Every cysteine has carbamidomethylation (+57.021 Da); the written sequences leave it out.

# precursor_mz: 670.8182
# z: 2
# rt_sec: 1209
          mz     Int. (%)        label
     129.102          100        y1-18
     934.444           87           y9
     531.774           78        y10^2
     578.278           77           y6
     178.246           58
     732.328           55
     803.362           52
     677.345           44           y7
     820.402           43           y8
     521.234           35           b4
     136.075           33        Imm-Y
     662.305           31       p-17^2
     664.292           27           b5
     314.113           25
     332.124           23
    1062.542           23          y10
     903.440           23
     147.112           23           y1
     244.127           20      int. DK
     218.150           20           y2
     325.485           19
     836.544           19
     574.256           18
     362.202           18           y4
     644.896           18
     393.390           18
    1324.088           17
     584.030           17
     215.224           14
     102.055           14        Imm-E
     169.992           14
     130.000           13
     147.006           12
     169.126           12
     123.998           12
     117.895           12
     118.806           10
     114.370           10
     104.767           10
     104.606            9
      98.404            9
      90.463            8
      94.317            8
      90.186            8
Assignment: YDKNE[Methyl]VSEGSAK
Confidence in the match: 0.90
Alternative assignments: none close
Calculated mass: 1339.6256 Da | Precursor error: -2.8 ppm | Intensity explained: 56% | Protein match: PorT family protein (CUC04_04365, A0A2G9IFZ3) | Location: 161-172 | Residues the ladder does not order: Y1-D2, S7-E8, G9-S10

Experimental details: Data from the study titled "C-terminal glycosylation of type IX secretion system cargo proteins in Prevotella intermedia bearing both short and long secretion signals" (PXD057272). The sample was taken from Prevotella intermedia ATCC 25611 = DSM 20706. Sample conditions: strain: ATCC 25611; medium: brain-heart infusion and tryptic soy broth with hemin, vitamin K and cysteine; time: 24 h growth. Cleaved with trypsin. The measurements used Orbitrap Fusion Lumos as the mass spectrometer and HCD for fragmentation.